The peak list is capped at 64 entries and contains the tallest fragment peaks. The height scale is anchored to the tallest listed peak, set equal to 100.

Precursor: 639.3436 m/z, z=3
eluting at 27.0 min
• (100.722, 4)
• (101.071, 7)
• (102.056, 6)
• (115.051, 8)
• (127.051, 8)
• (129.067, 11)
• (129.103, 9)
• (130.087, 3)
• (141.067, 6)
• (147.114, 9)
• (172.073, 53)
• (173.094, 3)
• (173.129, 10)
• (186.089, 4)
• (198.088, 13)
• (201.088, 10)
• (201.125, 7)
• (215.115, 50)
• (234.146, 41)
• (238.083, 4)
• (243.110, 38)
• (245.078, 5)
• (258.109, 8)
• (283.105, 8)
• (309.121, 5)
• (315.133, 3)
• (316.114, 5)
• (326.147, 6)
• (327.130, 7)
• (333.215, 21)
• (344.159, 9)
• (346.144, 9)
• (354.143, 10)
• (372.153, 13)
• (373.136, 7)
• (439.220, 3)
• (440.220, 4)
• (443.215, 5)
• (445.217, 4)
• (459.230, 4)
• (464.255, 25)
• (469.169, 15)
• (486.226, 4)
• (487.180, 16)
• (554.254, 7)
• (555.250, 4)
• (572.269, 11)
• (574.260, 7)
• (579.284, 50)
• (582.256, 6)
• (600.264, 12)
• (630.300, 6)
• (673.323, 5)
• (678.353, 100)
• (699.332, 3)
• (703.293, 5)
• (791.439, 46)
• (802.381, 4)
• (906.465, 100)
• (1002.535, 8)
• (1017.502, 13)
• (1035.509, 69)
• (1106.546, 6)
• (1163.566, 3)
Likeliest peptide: SLLEEDKVPLAQDLM(ox)AK
Match probability: 60%
Measured neutral mass: 1915.009 Da
What each peak is: imm. Q 101.071; imm. E 102.056; y1-H2O 129.103; y1-NH3 130.087; y1 147.114; a2 173.129; b2 201.125; y16-NH3++ 906.465; y9 1002.535
Probable co-eluting peptide: GGGAEDIVDMVSK/2 at m/z 639.31, with b2 115.051; b3 172.073; y2 234.146; b4 243.110; y3 333.215; b5 372.153; y4 464.255; b6 487.180; y5 579.284; b7 600.264; y6 678.353; b8 699.332; y7 791.439; y9 1035.509; y10 1106.546; y11 1163.566

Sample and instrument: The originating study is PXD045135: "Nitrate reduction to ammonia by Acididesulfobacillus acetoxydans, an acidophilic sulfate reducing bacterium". Taxonomy: Acididesulfobacillus acetoxydans. Experimental condition: strain: DSM 29876; material: cells; medium: anoxic basal medium with glycerol and yeast extract; time: mid-exponential phase; treatment: nitrate as electron acceptor (20 mM nitrate). Proteins were proteolysed with trypsin. MS2 spectra: HCD, acquired on Orbitrap Exploris 480.